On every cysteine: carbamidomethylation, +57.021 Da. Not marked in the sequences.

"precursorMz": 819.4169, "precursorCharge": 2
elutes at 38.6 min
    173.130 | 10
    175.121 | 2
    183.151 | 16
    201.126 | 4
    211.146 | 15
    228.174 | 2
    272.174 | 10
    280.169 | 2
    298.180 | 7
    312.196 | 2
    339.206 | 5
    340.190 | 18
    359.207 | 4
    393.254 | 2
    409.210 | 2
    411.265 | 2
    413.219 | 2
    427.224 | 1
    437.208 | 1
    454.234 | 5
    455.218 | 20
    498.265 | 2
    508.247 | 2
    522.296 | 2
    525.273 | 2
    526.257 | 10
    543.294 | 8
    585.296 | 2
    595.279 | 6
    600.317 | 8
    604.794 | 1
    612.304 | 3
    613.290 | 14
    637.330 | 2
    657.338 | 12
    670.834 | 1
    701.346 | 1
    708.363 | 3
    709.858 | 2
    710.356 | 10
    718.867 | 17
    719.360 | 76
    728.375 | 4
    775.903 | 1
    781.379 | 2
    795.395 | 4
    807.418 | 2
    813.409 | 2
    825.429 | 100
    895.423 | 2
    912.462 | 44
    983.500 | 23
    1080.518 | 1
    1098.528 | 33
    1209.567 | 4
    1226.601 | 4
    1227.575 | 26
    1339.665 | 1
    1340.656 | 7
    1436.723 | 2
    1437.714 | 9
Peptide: SLPLQ(+0.98)DASPAGGPSSPR
Match confidence: almost certain
Mods: deamidation on Q5 | Formula: C69H112N20O26 | Monoisotopic mass: 1636.8057 Da | Mass error: +8.3 ppm | Cleavages seen: 15 of 16 | From protein: Tumor necrosis factor receptor superfamily member 8 (TNFRSF8, P28908)
Ion assignments:
| m/z | ion |
|---|---|
| 175.121 | y1+ |
| 272.174 | y2+ |
| 359.207 | y3+ |
| 543.294 | y5+ |
| 600.317 | y6+ |
| 657.338 | y7+ |
| 728.375 | y8+ |
| 825.429 | y9+ |
| 413.219 | y9++ |
| 912.462 | y10+ |
| 983.500 | y11+ |
| 1098.528 | y12+ |
| 1227.575 | y13+ |
| 1340.656 | y14+ |
| 670.834 | y14++ |
| 1437.714 | y15+ |
| 719.360 | y15++ |
| 775.903 | y16++ |
| 201.126 | b2+ |
| 298.180 | b3+ |
| 411.265 | b4+ |
| 813.409 | b8+ |
| 807.418 | y9-H2O+ |
| 1080.518 | y12-H2O+ |
| 1209.567 | y13-H2O+ |
| 280.169 | b3-H2O+ |
| 393.254 | b4-H2O+ |
| 522.296 | b5-H2O+ |
| 637.330 | b6-H2O+ |
| 708.363 | b7-H2O+ |
| 795.395 | b8-H2O+ |
| 173.130 | a2+ |
| 183.151 | int(LP-CO) |
| 211.146 | int(LP) |
| 340.190 | int(PLQ(+0.98)) |
| 455.218 | int(PLQ(+0.98)D) |
| 526.257 | int(PLQ(+0.98)DA) |
| 613.290 | int(PLQ(+0.98)DAS) |

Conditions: The sample derives from Homo sapiens. Ions fragmented via HCD.